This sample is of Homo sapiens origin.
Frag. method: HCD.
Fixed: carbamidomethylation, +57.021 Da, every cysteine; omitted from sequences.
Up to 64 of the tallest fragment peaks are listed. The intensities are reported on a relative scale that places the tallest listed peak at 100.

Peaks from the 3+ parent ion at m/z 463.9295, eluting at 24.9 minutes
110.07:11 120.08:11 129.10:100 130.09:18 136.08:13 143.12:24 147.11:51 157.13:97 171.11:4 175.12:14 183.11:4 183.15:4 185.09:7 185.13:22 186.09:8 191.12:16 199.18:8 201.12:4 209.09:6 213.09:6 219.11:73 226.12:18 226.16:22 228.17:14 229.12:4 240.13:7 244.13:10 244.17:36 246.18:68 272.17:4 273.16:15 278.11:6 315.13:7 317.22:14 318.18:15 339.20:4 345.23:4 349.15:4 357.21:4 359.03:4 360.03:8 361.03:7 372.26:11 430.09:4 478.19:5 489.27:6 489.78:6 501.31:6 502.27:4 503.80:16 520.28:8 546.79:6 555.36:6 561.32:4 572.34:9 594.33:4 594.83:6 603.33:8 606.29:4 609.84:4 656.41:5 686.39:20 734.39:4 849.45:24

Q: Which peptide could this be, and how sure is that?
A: ALLDKYNAEKPK (prob. 0.99)

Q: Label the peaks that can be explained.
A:
  129.10 y1-H2O
  130.09 y1-NH3
  136.08 Y immonium
  147.11 y1
  157.13 a2
  185.13 b2
  226.16 y2-H2O
  244.17 y2
  315.13 NAE internal
  349.15 YNA internal
  357.21 LDK internal
  372.26 y3
  478.19 YNAE internal
  489.27 y8++
  489.78 y8++ M+1
  501.31 y4
  520.28 LDKY internal
  546.79 y9++
  572.34 y5
  594.33 y10-H2O++
  594.83 y10-H2O++ M+1
  603.33 y10++
  686.39 y6
  849.45 y7

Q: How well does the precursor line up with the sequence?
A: The mass error is +0.2 ppm, as the calculated m/z is 463.9294.

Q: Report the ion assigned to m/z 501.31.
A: The peak at m/z 501.31 is the ion y4, which here means the last 4 residues (EKPK), charge 1+.

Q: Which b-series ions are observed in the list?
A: b2.

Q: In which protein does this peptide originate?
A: Catalase (CAT, P04040), residues 495 to 506.